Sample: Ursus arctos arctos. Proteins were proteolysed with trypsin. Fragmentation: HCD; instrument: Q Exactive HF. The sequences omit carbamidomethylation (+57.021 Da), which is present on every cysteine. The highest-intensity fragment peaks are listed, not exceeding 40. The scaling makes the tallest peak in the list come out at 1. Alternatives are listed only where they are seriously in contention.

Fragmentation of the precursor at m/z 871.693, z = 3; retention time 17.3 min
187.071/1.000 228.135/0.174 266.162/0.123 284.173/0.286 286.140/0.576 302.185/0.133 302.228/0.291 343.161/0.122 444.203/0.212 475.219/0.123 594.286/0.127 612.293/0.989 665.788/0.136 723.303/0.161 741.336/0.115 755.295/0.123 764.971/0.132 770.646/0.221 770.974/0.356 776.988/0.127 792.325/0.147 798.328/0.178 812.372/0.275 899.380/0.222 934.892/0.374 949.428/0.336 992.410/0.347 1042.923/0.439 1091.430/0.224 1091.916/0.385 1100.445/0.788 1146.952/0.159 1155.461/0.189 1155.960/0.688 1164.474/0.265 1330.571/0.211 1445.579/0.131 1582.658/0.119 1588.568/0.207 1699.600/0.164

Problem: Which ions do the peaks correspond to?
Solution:
mz,ion
284.173,y2
444.203,y3
612.293,y5
741.336,y6
812.372,y7
949.428,y8
475.219,y8²⁺
1330.571,y11
665.788,y11²⁺
1445.579,y12
723.303,y12²⁺
1582.658,y13
899.380,y15²⁺
934.892,y16²⁺
992.410,y17²⁺
1042.923,y18²⁺
1100.445,y19²⁺
1164.474,y20²⁺
187.071,b2
286.140,b3
266.162,y2-H2O
1091.430,y19-H2O²⁺
1091.916,y19-NH3²⁺
1155.461,y20-H2O²⁺
1155.960,y20-NH3²⁺
798.328,b8-H2O
228.135,internal VQ
343.161,internal VQD

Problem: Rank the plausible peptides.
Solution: DAVQDTDASQHDHEDHAEPACHK
Match confidence: very high, 99%

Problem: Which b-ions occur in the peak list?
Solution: b2 and b3.

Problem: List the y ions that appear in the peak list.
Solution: y2, y3, y5, y6, y7, y8, y11, y12, y13, y15, y16, y17, y18, y19 and y20.